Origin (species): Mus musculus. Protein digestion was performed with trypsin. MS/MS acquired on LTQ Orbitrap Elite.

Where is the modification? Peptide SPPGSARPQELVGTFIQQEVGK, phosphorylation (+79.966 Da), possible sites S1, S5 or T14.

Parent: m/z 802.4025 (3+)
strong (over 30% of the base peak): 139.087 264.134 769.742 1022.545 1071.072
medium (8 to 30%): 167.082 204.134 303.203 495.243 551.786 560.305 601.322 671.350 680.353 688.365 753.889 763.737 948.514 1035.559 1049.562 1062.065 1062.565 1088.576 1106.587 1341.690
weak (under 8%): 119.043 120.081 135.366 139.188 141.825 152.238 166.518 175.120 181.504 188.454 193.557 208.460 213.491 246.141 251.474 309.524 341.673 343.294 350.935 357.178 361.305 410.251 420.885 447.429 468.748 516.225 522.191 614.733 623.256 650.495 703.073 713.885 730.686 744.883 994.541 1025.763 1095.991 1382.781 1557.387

S1 carries the modification: S[Phospho]PPGSARPQELVGTFIQQEVGK. Localization to S1 is in line with y19++ at 1022.545 and y20++ at 1071.072; localization to S5 is not. When tested against y19++ at 1022.545, y20++ at 1071.072 and y10+ at 1106.587, the placement at S1 holds and the placement at T14 does not.

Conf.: 99%
Peak assignments: imm(F) (120.081), b2-H3PO4+ (167.082), y2+ (204.134), b3-H3PO4+ (264.134), y3+ (303.203), QEV internal (357.178), b10-H3PO4++ (495.243), b11-H3PO4++ (551.786), y5+ (560.305), b12-H3PO4++ (601.322), b14-H3PO4++ (680.353), y6+ (688.365), b15-H3PO4++ (753.889), precursor-H3PO4+++ (769.742), y8+ (948.514), y19++ (1022.545), y9+ (1049.562), y20-H2O++ (1062.065), y20-NH3++ (1062.565), y20++ (1071.072), y10-H2O+ (1088.576), y10+ (1106.587)